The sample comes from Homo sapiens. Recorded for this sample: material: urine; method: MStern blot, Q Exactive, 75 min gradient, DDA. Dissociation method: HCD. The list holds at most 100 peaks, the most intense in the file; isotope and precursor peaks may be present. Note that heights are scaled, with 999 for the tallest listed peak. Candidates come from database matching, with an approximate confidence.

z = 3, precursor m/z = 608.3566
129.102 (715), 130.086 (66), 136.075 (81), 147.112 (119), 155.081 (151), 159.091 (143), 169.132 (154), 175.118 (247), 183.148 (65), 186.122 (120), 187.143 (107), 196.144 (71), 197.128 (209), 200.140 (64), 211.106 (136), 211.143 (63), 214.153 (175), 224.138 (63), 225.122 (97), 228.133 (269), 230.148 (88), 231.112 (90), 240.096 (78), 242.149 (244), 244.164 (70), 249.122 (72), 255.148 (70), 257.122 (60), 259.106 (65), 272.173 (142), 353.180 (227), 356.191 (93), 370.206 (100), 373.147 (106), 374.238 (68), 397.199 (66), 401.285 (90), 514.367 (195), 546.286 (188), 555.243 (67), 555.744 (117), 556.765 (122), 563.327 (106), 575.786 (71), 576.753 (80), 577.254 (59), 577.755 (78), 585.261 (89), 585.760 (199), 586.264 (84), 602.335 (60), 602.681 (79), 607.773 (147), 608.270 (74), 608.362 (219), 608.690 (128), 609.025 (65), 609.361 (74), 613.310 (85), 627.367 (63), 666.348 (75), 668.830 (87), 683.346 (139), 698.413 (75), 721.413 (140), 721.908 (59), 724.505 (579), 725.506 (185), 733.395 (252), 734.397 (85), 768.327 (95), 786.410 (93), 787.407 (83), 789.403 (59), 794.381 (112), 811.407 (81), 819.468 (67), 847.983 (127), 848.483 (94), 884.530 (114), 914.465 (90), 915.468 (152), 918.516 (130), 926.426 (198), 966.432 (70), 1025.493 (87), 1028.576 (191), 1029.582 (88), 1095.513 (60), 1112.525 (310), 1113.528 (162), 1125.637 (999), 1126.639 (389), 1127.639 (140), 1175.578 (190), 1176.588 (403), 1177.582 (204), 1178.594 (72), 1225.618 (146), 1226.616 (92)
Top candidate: KGPVSTKPGSC[Carbamidomethyl]PIILIR [99%]
Mods: carbamidomethylation on C11
Elemental formula: C81H143N23O22S
Matched intensity: 30%
Protein match: Elafin (PI3, P19957)
Residues: 66-82
Protein's organism: Homo sapiens
Assignments: 175.118 is y1, 186.122 is b2, 370.206 is internal KPGS, 401.285 is y3, 514.367 is y4, 563.327 is y10^2, 602.681 is precursor-NH3^3, 627.367 is y11^2, 698.413 is b7, 721.413 is y13^2, 721.908 is y13^2 M+1, 724.505 is y6, 725.506 is y6 M+1, 819.468 is y15^2, 847.983 is y16^2, 848.483 is y16^2 M+1, 884.530 is y7, 1028.576 is y9, 1029.582 is y9 M+1, 1125.637 is y10, 1126.639 is y10 M+1, 1127.639 is y10 M+2